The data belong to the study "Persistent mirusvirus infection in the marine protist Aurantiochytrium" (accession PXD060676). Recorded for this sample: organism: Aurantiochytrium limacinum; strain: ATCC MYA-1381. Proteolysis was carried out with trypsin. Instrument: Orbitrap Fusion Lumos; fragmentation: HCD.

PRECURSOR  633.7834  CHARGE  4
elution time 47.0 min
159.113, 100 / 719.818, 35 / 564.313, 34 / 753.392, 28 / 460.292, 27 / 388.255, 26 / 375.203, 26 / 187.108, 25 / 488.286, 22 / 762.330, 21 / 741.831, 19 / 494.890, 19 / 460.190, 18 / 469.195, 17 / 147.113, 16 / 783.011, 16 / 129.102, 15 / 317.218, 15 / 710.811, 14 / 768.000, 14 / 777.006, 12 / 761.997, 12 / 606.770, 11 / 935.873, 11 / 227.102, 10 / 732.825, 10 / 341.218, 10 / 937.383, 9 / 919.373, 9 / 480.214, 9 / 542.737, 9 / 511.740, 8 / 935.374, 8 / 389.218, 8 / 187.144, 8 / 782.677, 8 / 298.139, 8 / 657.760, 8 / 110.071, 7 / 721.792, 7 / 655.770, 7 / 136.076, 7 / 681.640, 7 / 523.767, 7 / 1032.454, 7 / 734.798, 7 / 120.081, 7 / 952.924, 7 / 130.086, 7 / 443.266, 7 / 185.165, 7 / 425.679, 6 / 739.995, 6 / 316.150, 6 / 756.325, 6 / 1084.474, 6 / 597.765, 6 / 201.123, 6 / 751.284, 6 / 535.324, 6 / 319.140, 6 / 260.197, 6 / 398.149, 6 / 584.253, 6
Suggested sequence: SVEMHHESIPEATPGDNVGFNVK, carrying a calcium ion in place of two protons (+37.947 Da) at an undetermined site [high, 90%]
Neutral mass: 2531.104 Da
Annotation: {"y1": 147.113, "y5": 564.313, "y7(2+)": 389.218, "y10(2+)": 523.767, "y14(2+)": 741.831, "y21(3+)": 782.677, "b2": 187.108, "b3": 316.150, "b5": 584.253, "b7(2+)": 425.679, "b8": 937.383, "b8(2+)": 469.195, "b11(2+)": 657.760, "b17(2+)": 935.374, "y1-18": 129.102, "y1-17": 130.086, "y14-18(2+)": 732.825, "b3-18": 298.139, "b8-18": 919.373, "b8-18(2+)": 460.190, "b9-18": 1032.454, "b13-18(2+)": 734.798, "a2": 159.113, "int SI": 201.123, "int GFN": 319.140, "int EMH": 398.149, "immonium H": 110.071, "immonium F": 120.081, "y21(3+) M+1": 783.011, "b17(2+) M+1": 935.873}